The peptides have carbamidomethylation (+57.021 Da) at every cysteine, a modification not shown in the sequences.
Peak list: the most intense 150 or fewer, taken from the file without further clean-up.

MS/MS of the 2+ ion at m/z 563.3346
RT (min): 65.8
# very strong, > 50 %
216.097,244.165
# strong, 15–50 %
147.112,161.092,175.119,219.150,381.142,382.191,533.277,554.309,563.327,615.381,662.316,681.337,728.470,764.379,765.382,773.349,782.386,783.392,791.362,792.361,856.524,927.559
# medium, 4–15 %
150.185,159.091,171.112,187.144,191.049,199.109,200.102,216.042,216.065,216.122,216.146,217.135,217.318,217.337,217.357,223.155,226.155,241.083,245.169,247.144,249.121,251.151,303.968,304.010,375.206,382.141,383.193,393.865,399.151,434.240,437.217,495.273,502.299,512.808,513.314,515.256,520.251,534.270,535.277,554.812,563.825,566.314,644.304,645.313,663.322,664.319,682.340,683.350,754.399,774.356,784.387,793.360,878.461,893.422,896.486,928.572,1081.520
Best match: TPAQLLIVDR (90%)
Mods: none; Chemical formula: C50H88N14O15; Calculated monoisotopic mass: 1124.6554 Da; Mass error: -0.6 ppm; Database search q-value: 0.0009; Protein: Syntaxin-binding protein 3 (stxbp3, Q6PD84); Location: 223-232
Interpreted peaks: a2 171.112, y1 175.119, b2 199.109, y4 502.299, y9++ 512.808, y9++ 13C 513.314, y5 615.381, y6 728.470, y7 856.524, y8 927.559
Further peaks fit a co-eluting peptide: LMHLADTIEEGTMPK [z=3] - y1 147.112, y2 244.165, y3 375.206, b3 382.191, b4 495.273, y5 533.277, b5 566.314, y6 662.316, b6 681.337, b7 782.386, y7 791.362

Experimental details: Taxonomy: Danio rerio. The sample: material: photoreceptor outer segments (retina); genotype: bbs1 knockout; time: adult, 5 months; extract: sucrose gradient enriched outer segments. Digestion: trypsin. Run on Q Exactive HF, fragmented with HCD.